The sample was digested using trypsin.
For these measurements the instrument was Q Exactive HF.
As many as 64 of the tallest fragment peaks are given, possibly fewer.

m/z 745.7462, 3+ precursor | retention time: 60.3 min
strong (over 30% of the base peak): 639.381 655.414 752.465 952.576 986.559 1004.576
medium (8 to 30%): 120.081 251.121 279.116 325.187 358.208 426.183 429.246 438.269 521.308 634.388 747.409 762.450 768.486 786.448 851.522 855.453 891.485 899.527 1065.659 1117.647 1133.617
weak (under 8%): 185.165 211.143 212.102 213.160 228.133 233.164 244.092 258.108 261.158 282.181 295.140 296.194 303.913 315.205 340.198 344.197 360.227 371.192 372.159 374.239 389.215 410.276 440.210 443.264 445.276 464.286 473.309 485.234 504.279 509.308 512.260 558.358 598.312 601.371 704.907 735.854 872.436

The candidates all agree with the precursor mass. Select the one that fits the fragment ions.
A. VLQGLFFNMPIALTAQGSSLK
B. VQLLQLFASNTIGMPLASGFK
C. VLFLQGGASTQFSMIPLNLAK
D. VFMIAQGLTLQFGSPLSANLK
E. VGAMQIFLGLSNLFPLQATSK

Answer: C, VLFLQGGASTQFSMIPLNLAK. A count of matched b and y ions gives 1 for A, 1 for B, 12 for C, 2 for D and 3 for E.

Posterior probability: 99%
Identified fragments:
655.414  y6
986.559  y9
768.486  y7
899.527  y8
1133.617  y10
325.187  internal PLN
438.269  internal IPLN
786.448  b8
120.081  imm(F)
360.227  b3
445.276  y4
213.160  b2
601.371  b5
509.308  internal PLNLA
185.165  a2
558.358  y5
389.215  internal FLQ
473.309  b4
Probably mixed in: DKGPSIAEADVAAAAALLQSSERPLFVAGK, charge 4, m/z 746.40; its peaks: y4 374.239, b5 485.234, y5 521.308, y6 634.388